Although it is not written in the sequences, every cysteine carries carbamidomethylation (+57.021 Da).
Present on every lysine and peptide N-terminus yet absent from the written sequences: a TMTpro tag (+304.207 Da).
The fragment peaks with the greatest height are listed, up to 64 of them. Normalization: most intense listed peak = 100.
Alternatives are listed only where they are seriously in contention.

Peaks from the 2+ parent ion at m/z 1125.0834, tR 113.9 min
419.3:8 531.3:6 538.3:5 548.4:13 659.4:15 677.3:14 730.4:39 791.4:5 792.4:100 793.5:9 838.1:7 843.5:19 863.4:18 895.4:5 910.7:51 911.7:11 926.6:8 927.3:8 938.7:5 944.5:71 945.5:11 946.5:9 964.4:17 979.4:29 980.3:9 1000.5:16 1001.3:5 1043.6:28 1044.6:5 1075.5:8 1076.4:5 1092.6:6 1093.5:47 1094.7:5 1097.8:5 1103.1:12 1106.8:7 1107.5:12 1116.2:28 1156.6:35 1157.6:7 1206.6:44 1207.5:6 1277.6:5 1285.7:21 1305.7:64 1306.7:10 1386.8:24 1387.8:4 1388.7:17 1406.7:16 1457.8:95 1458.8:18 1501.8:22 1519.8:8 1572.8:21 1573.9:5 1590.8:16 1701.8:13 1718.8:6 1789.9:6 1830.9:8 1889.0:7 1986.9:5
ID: NEEDATELVTLAQAVN(deam)AR
Reliability: high, 90%
PTMs: deamidation on N16 | Calculated monoisotopic mass: 2248.1508 Da | Matched intensity: 81% | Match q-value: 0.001
Fragment matches: 419.3 (b1), 548.4 (b2), 659.4 (y6 or b3-H2O), 677.3 (b3), 730.4 (y7), 792.4 (b4), 793.5 (b4 13C), 843.5 (y8), 863.4 (b5), 926.6 (y9-H2O), 944.5 (y9), 945.5 (y9 13C), 964.4 (b6), 1043.6 (y10), 1044.6 (y10 13C), 1075.5 (b7-H2O), 1093.5 (b7), 1094.7 (b7 13C), 1116.2 (prec-H2O²⁺), 1156.6 (y11), 1157.6 (y11 13C), 1206.6 (b8), 1207.5 (b8 13C), 1277.6 (a9), 1285.7 (y12), 1305.7 (b9), 1306.7 (b9 13C), 1386.8 (y13), 1387.8 (y13 13C), 1388.7 (b10-H2O), 1406.7 (b10), 1457.8 (y14), 1458.8 (y14 13C), 1501.8 (b11-H2O), 1519.8 (b11), 1572.8 (y15), 1590.8 (b12), 1701.8 (y16), 1718.8 (b13), 1789.9 (b14), 1830.9 (y17), 1889.0 (b15), 1986.9 (b16-NH3)

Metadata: The origin of the sample is Rattus norvegicus. Experimental condition: strain: Sprague Dawley; material: supraoptic nucleus (neuronal cell bodies); group: treatments mixed within TMT plex: control and 48 h water deprivation; fraction: 13. Cleaved with trypsin. Which instrument and fragmentation? Orbitrap Fusion Lumos and CID. Fragment m/z values are accurate only to about 0.5.